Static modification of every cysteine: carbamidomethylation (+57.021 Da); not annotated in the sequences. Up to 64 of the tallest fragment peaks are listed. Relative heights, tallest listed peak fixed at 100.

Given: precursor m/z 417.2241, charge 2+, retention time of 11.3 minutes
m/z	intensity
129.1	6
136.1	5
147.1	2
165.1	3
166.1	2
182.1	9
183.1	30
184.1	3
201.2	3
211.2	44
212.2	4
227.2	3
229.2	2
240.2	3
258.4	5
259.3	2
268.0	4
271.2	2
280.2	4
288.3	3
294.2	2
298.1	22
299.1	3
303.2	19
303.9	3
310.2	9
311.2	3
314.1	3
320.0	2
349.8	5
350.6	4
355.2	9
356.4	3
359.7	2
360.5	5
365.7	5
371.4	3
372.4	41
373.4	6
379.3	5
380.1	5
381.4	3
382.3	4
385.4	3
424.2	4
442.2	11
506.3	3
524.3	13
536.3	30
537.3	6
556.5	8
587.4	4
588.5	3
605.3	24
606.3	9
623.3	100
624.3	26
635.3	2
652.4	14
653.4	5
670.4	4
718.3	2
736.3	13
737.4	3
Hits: {"PLSPEKY": "very strong, 99%"}
Molecular formula: C39H60N8O12
Bond coverage: 5 of 6
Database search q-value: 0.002
Stretches of unproven order: P4-E5
Annotation: 623.3 y5, 211.2 b2, 536.3 y4, 183.1 a2, 624.3 y5 isotope, 605.3 y5-H2O, 298.1 b3, 303.2 y5-H2O 2+, 652.4 b6, 736.3 y6, 524.3 b5, 182.1 y1, 310.2 y2, 537.3 y4 isotope, 653.4 b6 isotope, 136.1 imm. Y, 280.2 b3-H2O, 737.4 y6 isotope, 506.3 b5-H2O, 635.3 b6-NH3

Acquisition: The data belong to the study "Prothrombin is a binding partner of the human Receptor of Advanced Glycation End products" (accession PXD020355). The origin of the sample is Homo sapiens. Recorded for this sample: material: plasma; extract: pull-down eluate, SDS-PAGE gel band, trypsin and chymotrypsin in-gel digest; fraction: gel spot 14. Proteolysis: chymotrypsin. The peptide ions were fragmented by CID; the mass spectrometer was LTQ Orbitrap. Fragment masses are of low resolution, good to about 0.5 m/z.